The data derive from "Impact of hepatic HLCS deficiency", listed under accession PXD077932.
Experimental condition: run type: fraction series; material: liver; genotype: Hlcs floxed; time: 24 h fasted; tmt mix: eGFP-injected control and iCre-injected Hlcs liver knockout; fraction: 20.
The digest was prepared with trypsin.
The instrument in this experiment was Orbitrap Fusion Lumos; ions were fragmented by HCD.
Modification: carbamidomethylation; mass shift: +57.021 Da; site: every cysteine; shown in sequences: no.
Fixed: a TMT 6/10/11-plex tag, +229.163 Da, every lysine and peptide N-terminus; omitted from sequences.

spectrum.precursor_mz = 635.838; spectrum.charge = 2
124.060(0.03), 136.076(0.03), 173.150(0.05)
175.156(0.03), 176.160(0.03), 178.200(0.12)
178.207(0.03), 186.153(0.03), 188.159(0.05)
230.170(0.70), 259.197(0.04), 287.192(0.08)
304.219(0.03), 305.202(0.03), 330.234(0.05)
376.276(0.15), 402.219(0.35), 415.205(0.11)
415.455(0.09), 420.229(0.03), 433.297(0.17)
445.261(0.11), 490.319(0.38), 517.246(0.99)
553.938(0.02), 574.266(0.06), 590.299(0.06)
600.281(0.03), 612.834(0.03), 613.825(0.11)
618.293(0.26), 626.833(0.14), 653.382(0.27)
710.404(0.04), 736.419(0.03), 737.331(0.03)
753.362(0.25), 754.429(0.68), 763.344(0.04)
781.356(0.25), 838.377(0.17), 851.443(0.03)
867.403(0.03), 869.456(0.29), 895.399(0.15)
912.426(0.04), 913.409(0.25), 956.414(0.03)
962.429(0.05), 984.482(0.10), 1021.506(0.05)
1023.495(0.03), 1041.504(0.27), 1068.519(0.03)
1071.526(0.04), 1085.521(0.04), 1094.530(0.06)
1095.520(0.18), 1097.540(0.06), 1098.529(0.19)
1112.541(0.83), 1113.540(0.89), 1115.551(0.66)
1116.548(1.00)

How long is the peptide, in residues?
Number of residues: 8.

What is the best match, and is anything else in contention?
GDN(+0.98)TYGGK
Conf.: 99%

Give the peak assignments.
mz,ion
136.076,immonium Y
230.170,whole tag
259.197,a(1)
287.192,b(1)
376.276,y(1)
402.219,b(2)
433.297,y(2)
490.319,y(3)
517.246,b(3)
590.299,a(4)
600.281,b(4)-H2O
618.293,b(4)
626.833,prec-H2O 2+
653.382,y(4)
736.419,y(5)-H2O
753.362,a(5)
754.429,y(5)
763.344,b(5)-H2O
781.356,b(5)
838.377,b(6)
851.443,y(6)-H2O
867.403,a(7)
869.456,y(6)
895.399,b(7)
984.482,y(7)